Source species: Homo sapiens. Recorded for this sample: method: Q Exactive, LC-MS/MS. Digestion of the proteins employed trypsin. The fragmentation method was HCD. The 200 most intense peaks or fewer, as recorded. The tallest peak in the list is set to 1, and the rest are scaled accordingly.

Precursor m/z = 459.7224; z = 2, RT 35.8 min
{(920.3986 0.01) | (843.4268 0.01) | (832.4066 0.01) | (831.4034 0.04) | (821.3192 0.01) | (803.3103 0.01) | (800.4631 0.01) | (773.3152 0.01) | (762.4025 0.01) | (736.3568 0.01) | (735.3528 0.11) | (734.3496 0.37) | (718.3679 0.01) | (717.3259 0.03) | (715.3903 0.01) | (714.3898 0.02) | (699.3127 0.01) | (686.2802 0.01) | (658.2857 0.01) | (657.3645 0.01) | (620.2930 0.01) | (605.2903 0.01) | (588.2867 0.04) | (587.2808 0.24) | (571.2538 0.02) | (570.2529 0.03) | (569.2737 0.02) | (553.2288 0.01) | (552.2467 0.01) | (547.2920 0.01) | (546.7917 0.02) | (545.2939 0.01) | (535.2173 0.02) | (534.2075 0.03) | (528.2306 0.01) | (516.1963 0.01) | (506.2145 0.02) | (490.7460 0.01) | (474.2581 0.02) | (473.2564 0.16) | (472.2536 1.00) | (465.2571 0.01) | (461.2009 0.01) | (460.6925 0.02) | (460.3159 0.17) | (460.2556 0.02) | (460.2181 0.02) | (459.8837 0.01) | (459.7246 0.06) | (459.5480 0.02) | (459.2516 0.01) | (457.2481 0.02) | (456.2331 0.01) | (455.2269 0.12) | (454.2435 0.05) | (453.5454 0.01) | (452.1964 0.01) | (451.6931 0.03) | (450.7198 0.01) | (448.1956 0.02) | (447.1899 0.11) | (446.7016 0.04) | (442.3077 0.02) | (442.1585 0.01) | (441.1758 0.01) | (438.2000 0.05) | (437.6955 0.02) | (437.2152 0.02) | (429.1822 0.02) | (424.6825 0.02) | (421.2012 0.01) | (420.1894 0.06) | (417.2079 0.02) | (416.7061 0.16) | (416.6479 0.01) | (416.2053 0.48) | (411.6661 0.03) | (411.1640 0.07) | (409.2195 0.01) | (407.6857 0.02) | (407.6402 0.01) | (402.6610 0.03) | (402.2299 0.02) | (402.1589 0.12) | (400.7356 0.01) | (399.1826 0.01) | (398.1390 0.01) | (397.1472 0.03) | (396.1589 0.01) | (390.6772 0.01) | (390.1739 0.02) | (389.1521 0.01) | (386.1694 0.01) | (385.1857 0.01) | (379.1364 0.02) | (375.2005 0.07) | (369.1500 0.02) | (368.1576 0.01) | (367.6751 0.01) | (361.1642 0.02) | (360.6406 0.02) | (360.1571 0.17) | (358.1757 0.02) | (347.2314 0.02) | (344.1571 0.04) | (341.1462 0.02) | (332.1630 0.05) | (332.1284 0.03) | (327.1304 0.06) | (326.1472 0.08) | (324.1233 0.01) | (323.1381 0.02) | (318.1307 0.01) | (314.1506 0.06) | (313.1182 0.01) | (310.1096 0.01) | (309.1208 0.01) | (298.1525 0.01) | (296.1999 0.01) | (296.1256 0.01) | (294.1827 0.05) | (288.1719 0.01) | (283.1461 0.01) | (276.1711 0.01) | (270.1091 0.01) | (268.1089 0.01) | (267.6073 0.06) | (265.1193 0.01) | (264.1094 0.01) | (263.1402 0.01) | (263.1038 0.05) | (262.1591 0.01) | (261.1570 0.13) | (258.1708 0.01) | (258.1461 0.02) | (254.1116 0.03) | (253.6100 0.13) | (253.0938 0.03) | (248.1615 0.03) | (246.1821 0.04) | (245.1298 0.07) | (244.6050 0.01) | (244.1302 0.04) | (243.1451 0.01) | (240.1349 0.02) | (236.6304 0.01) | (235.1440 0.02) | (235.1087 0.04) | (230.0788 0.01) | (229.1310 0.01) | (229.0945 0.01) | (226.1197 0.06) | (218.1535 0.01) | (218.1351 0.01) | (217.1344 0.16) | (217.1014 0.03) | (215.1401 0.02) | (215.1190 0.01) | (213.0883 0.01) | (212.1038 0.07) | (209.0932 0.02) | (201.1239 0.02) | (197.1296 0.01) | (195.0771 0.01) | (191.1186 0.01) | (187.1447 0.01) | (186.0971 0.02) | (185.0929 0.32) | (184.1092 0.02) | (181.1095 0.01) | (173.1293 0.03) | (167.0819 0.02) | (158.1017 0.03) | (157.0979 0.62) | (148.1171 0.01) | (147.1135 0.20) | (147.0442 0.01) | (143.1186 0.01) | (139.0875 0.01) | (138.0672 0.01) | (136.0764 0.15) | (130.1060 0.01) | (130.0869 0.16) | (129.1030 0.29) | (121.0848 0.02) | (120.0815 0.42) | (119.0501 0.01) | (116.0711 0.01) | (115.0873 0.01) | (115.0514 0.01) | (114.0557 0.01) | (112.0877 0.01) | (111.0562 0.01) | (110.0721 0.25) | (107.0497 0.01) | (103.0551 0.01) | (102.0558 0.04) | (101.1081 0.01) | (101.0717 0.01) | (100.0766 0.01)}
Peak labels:
  147.1135 y(1) +K
  261.1570 y(2) +N
  375.2005 y(3) +N
  472.2536 y(4) +P
  236.6304 y(4)^2
  587.2808 y(5) +D
  734.3496 y(6) +F
  367.6751 y(6)^2
  831.4034 y(7) +P
  416.2053 y(7)^2
  185.0929 b(2) +SP
  332.1630 b(3) +F
  447.1899 b(4) +D
  658.2857 b(6) +PN
  129.1030 y(1)-18
  130.0869 y(1)-17
  243.1451 y(2)-18
  244.1302 y(2)-17
  358.1757 y(3)-17
  454.2435 y(4)-18
  455.2269 y(4)-17
  569.2737 y(5)-18
  570.2529 y(5)-17
  717.3259 y(6)-17
  167.0819 b(2)-18
  314.1506 b(3)-18
  429.1822 b(4)-18
  157.0979 a(2)
  450.7198 precursor-18^2
  459.7246 precursor^2
  184.1092 PN-28 internal
  212.1038 PN internal
  213.0883 DP internal
  217.1344 PF-28 internal
  229.0945 NN internal
  235.1087 FD-28 internal
  245.1298 PF internal
  263.1038 FD internal
  326.1472 PNN internal
  327.1304 DPN internal
  360.1571 PFD internal
  441.1758 DPNN internal
  571.2538 PFDPN internal
  101.1081 immonium K
  120.0815 immonium F
  121.0848 immonium F M+1
  130.1060 y(1)-18 M+1
  148.1171 y(1) M+1
  158.1017 a(2) M+1
  186.0971 b(2) M+1
  218.1351 PF-28 internal M+1
  262.1591 y(2) M+1
  264.1094 FD internal M+1
  361.1642 PFD internal M+1
  416.7061 y(7)^2 M+1
  417.2079 y(7)^2 M+2
  448.1956 b(4) M+1
  456.2331 y(4)-17 M+1
  473.2564 y(4) M+1
  474.2581 y(4) M+2
  588.2867 y(5) M+1
  735.3528 y(6) M+1
  736.3568 y(6) M+2
  832.4066 y(7) M+1
Best candidate: SPFDPNNK [very high, 99%]
PTMs: none
Elemental formula: C40H59N11O14
Calculated monoisotopic mass: 917.4243 Da
Precursor error: +6.5 ppm
Matched intensity: 69%
Cleavages seen: 7 of 7
Protein match: Sarcosine dehydrogenase, mitochondrial (SARDH, Q9UL12)
Protein's organism: Homo sapiens
Precursor neutral mass: 917.430 Da
Residues whose order the peaks leave open: none